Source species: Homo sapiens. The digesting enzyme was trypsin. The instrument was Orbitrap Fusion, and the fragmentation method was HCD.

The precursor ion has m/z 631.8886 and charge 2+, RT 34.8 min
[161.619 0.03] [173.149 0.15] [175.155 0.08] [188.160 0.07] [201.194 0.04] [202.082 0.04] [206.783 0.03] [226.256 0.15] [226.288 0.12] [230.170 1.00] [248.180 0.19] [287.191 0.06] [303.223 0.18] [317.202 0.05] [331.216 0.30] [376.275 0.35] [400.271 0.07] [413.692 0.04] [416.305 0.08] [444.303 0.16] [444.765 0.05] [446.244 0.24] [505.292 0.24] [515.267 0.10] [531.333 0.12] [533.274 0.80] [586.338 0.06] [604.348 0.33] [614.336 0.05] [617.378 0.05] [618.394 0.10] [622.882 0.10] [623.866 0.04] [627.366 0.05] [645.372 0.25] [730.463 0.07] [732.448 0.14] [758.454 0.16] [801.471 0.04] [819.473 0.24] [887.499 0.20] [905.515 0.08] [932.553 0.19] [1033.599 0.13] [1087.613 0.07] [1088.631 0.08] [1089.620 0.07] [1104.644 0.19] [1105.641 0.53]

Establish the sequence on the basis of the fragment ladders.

Converting the precursor at m/z 631.8886 (2+) to neutral mass gives 1261.763 Da.

Here is the y series, read from the C-terminus and starting from water plus a proton (19.018):
y1 376.275: +357.257 = K(+229.16)
y3 618.394: +242.119 = maybe E + L/I, or N + Q; order not shown
y4 732.448: +114.054 = N
y5 819.473: +87.025 = S
y6 932.553: +113.080 = L/I
Subtract the last y ion from the whole peptide (MH+): 330.22 = T with the terminal +229.16

b series | from N-terminus | start H+ (1.007):
b1 331.216: +330.209 = T with the terminal +229.16
b2 444.303: +113.087 = L/I
b3 531.333: +87.030 = S
b4 645.372: +114.039 = N
b5 758.454: +113.082 = L/I
b6 887.499: +129.045 = E
What is left from the last b ion to MH+ less water: 357.26 = K(+229.16)

The matched sequence, (tmt)-TLSNLEK(tmt), has a theoretical mass of 1261.765 Da. Note that the steps do not separate L from I.

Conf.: confident
Fragment matches: 230.170 intact tag, 303.223 a1, 331.216 b1, 376.275 y1, 416.305 a2, 444.303 b2, 531.333 b3, 617.378 a4, 618.394 y3, 622.882 p-H2O²⁺, 627.366 b4-H2O, 645.372 b4, 730.463 a5, 732.448 y4, 758.454 b5, 801.471 y5-H2O, 819.473 y5, 887.499 b6, 932.553 y6